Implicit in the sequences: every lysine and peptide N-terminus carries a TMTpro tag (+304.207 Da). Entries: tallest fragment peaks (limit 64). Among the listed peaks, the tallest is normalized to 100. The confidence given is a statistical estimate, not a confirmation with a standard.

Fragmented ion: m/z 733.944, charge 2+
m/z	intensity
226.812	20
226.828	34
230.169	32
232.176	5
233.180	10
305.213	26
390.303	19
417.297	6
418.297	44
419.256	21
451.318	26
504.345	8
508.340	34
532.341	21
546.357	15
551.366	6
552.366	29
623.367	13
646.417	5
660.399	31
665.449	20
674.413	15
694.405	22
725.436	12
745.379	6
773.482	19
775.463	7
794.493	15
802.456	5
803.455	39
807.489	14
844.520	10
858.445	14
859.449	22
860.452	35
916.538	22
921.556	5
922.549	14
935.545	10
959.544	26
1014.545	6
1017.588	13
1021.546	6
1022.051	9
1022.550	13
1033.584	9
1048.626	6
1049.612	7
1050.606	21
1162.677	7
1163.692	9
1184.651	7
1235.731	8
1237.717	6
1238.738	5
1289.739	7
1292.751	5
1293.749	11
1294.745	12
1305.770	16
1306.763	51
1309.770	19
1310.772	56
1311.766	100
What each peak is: 451.318 is y1 | 508.340 is y2 | 623.367 is y3 | 694.405 is y4 | 807.489 is y5 | 935.545 is y6 | 1048.626 is y7 | 419.256 is b1 | 532.341 is b2 | 660.399 is b3 | 773.482 is b4 | 844.520 is b5 | 959.544 is b6 | 504.345 is a2 | 725.436 is precursor-NH3^2 | 305.213 is intact tag
ID: NIQIADGK
Est. probability: 99%
Not ruled out: nothing close
Modified residues: only the fixed ones
Monoisotopic mass: 1465.8750 Da
Cleavages seen: 7 of 7
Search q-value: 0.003
Measured neutral mass: 1465.873 Da
Termini: one end was not made by the enzyme
Residues whose order the peaks leave open: none

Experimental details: Protease for the digest: trypsin. Analysis was carried out on Orbitrap Fusion Lumos.